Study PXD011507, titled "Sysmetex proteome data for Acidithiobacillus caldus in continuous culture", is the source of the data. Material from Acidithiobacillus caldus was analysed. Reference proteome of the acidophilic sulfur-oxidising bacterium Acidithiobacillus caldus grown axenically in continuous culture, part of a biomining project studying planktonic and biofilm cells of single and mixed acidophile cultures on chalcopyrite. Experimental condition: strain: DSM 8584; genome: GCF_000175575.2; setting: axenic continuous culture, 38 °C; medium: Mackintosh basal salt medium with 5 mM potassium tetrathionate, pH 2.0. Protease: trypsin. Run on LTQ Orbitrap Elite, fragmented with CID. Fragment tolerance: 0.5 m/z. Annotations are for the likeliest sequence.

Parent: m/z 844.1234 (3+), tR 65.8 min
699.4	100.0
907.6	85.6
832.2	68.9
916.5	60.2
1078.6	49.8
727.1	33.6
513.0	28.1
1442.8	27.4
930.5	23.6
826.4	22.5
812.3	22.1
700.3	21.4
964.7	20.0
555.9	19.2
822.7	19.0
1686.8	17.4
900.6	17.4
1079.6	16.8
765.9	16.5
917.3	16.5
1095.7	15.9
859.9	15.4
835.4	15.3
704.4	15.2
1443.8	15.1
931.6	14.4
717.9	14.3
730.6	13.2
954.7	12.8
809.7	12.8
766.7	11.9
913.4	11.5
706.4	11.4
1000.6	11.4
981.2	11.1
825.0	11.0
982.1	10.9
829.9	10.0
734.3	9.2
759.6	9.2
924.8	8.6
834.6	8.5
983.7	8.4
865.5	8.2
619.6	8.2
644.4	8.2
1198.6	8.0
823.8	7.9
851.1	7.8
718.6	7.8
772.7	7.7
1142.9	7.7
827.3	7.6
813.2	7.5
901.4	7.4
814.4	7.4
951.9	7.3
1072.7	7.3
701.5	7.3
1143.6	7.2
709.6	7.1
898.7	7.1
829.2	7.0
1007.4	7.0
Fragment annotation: 699.4 y6+; 812.3 y7+ +I; 913.4 y8+ +T; 1000.6 y9+ +S; 727.1 y14++; 1007.4 b9+; 1078.6 b10+ +A; 730.6 b14++; 765.9 b15++ +A; 809.7 b16++ +S; 859.9 b17++ +T; 916.5 b18++ +I; 1143.6 b22++; 717.9 y14-H2O++; 851.1 b17-H2O++; 907.6 b18-H2O++; 700.3 y6+ 13C; 813.2 y7+ 13C; 1079.6 b10+ 13C
Candidate: AAWVDLTHLAPVQGASTIPEQVAR
Est. probability: 90%
Modified residues: none; Chemical formula: C113H180N32O34; Share of listed intensity explained: 46%; Backbone bonds with an ion: 8 of 23; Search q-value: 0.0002; Protein match: Penicillin-binding protein 1A (BAE27_13745, A0A1E7YJM7); Measured neutral mass: 2529.348 Da